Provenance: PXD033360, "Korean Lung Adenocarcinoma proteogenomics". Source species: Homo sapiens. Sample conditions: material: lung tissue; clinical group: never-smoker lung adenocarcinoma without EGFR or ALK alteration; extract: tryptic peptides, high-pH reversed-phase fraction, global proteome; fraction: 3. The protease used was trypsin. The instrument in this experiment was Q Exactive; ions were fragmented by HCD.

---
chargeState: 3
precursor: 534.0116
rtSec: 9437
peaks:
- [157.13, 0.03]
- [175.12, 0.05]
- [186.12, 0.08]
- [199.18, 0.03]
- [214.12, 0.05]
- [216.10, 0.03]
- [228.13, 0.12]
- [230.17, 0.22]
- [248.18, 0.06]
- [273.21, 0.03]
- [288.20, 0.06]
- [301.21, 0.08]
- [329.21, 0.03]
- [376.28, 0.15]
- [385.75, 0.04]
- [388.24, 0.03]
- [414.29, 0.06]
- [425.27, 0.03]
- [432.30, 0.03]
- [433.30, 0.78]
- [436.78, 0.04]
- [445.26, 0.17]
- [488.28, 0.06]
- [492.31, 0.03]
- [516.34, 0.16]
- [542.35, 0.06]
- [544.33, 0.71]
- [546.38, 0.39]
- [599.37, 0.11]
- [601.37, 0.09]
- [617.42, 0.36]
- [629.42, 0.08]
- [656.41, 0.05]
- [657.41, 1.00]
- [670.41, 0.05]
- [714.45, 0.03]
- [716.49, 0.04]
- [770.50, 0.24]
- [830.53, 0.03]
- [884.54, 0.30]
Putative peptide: [TMT6plex]-ASGVLINVALGK[TMT6plex]
Conf.: high
Modifications: a TMT 6/10/11-plex tag on the N-terminus and a TMT 6/10/11-plex tag on K12 | Molecular formula: C67[13C]8H132N16[15N]2O19 | Calculated monoisotopic mass: 1599.0125 Da | Share of listed intensity explained: 84% | Bonds covered: 11 of 11 | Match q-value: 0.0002 | Source protein: Polypeptide N-acetylgalactosaminyltransferase 5 (GALNT5, Q7Z7M9) | Species: Homo sapiens
Fragment assignments: 657.41 b(5) | 433.30 y(2) | 544.33 b(4) | 546.38 y(3) | 617.42 y(4) | 884.54 b(7) | 770.50 b(6) | 230.17 cleaved tag | 445.26 b(3) | 516.34 a(4) | 376.28 y(1) | 228.13 int(IN) | 629.42 a(5) | 301.21 b(1) | 186.12 int(NV-CO) | 214.12 int(NV) | 716.49 y(5) | 830.53 y(6) | 388.24 b(2) | 273.21 a(1)
Likely interfering peptide: [TMT6plex]-ALQGASQIIAEIR, 3+, precursor 533.65. Ions: 175.12 y(1) | 288.20 y(2) | 414.29 b(2) | 488.28 y(4) | 542.35 b(3) | 599.37 b(4) | 601.37 y(5) | 670.41 b(5) | 714.45 y(6)